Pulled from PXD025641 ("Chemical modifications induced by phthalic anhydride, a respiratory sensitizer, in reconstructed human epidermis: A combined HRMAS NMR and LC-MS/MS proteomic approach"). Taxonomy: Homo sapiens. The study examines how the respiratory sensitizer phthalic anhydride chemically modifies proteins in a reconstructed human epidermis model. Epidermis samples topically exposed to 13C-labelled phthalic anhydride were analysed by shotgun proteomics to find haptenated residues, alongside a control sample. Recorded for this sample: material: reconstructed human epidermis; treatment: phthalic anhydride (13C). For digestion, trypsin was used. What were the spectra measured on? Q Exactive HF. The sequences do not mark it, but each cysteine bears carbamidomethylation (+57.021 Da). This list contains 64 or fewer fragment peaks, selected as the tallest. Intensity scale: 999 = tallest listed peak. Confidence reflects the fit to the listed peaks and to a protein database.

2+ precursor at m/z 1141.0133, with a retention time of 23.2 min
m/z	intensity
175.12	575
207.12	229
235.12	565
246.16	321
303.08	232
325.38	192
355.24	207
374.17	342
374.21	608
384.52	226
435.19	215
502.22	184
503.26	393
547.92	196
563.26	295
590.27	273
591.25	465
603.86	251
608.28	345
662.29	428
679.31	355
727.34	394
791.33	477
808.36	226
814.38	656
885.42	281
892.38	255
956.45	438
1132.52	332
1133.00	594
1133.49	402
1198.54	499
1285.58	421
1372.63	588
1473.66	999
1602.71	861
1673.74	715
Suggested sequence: QSGTPHAETSSGGQAASSHEQAR (very strong, 99%)
Theoretical neutral mass: 2280.0115 Da | Precursor error: +0.2 ppm | Share of listed intensity explained: 76% | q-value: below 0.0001 | Protein match: Filaggrin (FLG, P20930) | Residues: 1004-1026
Peak annotations:
m/z 175.12: y_1
m/z 207.12: int(PH-CO)
m/z 235.12: int(PH)
m/z 246.16: y_2
m/z 374.17: b_4
m/z 374.21: y_3
m/z 435.19: int(PHAE)
m/z 503.26: y_4
m/z 590.27: b_6-H2O
m/z 591.25: b_6-NH3
m/z 608.28: b_6
m/z 662.29: b_7-NH3
m/z 679.31: b_7
m/z 727.34: y_6
m/z 791.33: b_8-NH3
m/z 808.36: b_8
m/z 814.38: y_7
m/z 885.42: y_8
m/z 892.38: b_9-NH3
m/z 956.45: y_9
m/z 1285.58: y_13
m/z 1372.63: y_14
m/z 1473.66: y_15
m/z 1602.71: y_16
m/z 1673.74: y_17